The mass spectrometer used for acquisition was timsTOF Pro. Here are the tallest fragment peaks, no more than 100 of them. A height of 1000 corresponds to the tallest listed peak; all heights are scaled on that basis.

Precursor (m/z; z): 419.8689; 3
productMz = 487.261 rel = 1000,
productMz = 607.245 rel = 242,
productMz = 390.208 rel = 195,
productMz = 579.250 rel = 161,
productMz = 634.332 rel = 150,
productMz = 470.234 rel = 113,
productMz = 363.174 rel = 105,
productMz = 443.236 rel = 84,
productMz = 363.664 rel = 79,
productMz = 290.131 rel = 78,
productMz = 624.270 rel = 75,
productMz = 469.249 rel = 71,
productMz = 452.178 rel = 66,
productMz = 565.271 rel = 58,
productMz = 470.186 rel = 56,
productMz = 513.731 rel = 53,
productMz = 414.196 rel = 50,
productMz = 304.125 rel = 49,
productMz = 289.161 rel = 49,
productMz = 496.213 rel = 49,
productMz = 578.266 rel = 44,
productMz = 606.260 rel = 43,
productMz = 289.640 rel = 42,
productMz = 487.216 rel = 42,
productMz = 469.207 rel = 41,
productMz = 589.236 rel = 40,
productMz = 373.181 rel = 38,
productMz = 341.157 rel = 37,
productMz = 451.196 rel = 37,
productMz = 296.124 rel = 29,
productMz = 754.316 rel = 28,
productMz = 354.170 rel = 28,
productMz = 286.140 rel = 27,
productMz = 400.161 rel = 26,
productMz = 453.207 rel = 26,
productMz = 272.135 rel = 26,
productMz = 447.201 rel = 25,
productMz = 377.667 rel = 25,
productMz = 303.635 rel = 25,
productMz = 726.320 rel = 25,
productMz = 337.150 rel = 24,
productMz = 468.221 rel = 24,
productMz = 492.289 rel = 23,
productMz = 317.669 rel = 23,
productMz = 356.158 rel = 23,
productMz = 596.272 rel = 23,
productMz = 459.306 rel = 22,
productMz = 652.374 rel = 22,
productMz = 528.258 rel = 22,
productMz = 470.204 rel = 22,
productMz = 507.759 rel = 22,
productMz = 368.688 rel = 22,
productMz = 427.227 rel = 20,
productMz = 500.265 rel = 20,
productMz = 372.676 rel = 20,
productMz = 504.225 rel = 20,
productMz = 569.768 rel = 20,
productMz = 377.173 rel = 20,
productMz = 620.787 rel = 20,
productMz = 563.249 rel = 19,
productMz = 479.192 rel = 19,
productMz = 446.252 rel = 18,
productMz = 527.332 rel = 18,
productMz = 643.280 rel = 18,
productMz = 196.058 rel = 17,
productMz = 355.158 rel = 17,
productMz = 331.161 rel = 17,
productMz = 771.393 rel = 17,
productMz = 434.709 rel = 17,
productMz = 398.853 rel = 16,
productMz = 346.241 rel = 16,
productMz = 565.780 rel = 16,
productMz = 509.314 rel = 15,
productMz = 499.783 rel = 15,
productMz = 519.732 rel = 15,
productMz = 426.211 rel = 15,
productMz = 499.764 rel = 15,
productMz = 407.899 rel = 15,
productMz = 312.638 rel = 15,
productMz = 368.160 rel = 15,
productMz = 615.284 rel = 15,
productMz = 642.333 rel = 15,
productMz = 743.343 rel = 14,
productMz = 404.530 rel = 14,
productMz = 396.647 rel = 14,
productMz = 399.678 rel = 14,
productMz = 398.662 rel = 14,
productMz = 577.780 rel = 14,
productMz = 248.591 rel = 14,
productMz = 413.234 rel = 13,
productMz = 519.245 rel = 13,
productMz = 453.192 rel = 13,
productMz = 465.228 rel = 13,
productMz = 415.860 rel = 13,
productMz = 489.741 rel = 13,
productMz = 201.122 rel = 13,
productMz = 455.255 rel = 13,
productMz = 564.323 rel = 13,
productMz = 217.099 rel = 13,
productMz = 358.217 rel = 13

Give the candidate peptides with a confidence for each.
* QDKDHFPTNR - 99%

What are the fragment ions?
[(272.14, "y2-NH3"), (289.16, "y2"), (303.64, "b5-H2O++"), (304.13, "b5-NH3++"), (312.64, "b5++"), (317.67, "y5++"), (354.17, "b3-H2O"), (355.16, "b3-NH3"), (373.18, "y3-NH3"), (377.17, "b6-H2O++"), (377.67, "b6-NH3++"), (390.21, "y3"), (400.16, "internal DHF"), (414.20, "prec-NH3+++"), (434.71, "b7++"), (469.21, "b4-H2O"), (469.25, "y4-H2O"), (470.19, "b4-NH3"), (470.23, "y4-NH3"), (487.22, "b4"), (487.26, "y4"), (496.21, "internal DKDH"), (507.76, "y8++"), (528.26, "internal KDHF"), (565.27, "y9++"), (606.26, "b5-H2O"), (607.25, "b5-NH3"), (624.27, "b5"), (634.33, "y5"), (754.32, "b6-NH3"), (771.39, "y6")]

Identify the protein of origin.
Late embryogenesis abundant protein 2 (O49817, Cicer arietinum), residues 145 to 154.